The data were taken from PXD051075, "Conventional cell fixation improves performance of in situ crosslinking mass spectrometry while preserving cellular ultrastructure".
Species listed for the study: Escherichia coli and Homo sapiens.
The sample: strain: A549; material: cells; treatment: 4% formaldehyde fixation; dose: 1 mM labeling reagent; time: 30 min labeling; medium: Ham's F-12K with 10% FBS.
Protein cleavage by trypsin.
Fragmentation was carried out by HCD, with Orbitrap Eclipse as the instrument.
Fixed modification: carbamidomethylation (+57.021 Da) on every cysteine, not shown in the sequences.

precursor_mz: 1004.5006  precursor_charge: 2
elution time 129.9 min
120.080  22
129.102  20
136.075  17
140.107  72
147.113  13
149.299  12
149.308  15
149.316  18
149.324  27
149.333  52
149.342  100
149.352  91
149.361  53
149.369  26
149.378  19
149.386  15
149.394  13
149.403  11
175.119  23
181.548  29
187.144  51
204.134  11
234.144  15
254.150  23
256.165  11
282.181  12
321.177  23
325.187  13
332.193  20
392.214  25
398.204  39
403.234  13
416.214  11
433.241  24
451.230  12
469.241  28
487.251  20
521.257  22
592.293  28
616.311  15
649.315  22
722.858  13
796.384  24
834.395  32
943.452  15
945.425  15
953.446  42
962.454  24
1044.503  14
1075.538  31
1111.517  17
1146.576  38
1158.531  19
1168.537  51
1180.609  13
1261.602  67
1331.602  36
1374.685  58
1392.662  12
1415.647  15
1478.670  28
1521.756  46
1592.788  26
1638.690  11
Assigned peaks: 147.113 (y1 +K), 234.144 (y2 +S), 321.177 (y3 +S), 392.214 (y4 +A), 521.257 (y5 +E), 592.293 (y6 +A), 834.395 (y8 +NQ), 962.454 (y9 +Q), 1075.538 (y10 +L), 1146.576 (y11 +A), 1261.602 (y12 +D), 1374.685 (y13 +L), 1521.756 (y14 +F), 1592.788 (y15 +A), 416.214 (b4), 487.251 (b5 +A), 129.102 (y1-H2O), 945.425 (y9-NH3), 398.204 (b4-H2O), 469.241 (b5-H2O), 616.311 (b6-H2O), 403.234 (int K(prop)AF), 120.080 (immonium F)
Proposed peptides:
  SGSK(prop)AFLDALQNQAEASSK (90%)
Modified residues: propionylation on K4
Molecular formula: C85H138N24O32
Calculated monoisotopic mass: 2006.9909 Da
Precursor mass error: -2.1 ppm
Bond coverage: 14 of 18
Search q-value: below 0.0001
Protein's organism: Homo sapiens
Residues whose order the peaks leave open: S1-K4, N12-Q13